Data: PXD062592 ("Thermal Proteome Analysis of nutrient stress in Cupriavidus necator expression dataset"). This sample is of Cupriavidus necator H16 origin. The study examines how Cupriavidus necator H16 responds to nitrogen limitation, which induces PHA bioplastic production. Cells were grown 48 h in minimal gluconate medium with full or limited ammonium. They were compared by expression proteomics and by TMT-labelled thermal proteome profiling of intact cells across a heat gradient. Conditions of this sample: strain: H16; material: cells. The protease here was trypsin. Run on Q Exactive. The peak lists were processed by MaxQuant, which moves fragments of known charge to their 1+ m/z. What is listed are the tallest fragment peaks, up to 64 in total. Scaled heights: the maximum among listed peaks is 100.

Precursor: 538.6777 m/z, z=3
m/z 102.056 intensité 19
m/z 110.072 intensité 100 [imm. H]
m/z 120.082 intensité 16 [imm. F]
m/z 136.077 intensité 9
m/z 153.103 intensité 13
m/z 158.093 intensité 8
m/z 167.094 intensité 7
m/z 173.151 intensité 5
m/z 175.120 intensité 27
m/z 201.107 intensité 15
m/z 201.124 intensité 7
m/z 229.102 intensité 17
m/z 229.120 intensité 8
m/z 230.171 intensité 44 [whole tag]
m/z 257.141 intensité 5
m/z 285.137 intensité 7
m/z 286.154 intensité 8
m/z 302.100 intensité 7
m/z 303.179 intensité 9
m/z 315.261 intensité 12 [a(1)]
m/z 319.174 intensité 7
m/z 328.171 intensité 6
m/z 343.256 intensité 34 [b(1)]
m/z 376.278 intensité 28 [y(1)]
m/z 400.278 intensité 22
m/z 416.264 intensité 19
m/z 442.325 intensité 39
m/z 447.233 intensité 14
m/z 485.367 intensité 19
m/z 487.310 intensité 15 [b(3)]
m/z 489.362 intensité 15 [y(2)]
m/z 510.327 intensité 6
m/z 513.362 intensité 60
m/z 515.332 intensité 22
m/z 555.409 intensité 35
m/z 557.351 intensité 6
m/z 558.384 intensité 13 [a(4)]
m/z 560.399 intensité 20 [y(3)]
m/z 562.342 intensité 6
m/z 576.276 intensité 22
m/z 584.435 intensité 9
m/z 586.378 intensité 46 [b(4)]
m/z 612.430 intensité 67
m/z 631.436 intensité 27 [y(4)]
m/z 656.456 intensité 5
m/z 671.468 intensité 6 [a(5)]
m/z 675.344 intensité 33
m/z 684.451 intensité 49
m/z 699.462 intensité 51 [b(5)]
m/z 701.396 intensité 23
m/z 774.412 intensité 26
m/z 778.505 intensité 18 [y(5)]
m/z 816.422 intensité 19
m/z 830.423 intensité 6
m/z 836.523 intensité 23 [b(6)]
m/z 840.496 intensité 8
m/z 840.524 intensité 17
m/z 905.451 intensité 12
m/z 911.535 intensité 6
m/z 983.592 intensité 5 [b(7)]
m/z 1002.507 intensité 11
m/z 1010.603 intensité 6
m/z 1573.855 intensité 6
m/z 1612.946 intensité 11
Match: [TMT6plex]-ISGVIHFAALK[TMT6plex] (confidence 98%)
Formula: C71[13C]8H130N16[15N]2O17 | Calculated monoisotopic mass: 1613.0070 Da | Precursor mass error: +2.6 ppm | Share of listed intensity explained: 38% | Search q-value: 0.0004 | Observed mass: 1613.011 Da | Order not fixed by the main ion series: S2-G3